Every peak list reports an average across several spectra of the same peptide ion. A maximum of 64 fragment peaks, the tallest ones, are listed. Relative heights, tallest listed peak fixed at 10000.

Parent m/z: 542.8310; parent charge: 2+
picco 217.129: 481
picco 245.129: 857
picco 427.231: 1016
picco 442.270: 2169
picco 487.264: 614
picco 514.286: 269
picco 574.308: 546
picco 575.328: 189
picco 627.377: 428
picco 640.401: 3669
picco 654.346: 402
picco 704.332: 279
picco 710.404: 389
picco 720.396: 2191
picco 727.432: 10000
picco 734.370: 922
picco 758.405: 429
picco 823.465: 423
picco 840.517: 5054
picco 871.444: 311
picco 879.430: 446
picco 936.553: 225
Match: MLLSVVPAVR (confidence 0.90)
PTMs: none | Theoretical neutral mass: 1083.6474 Da
Matched peaks: y4 442.27, y6 640.40, y7 727.43, y8 840.52, b2 245.13, y7-NH3 710.40, b4-H2O 427.23, a2 217.13

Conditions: In terms of species, the sample is from Zea mays. Frag. method: CID.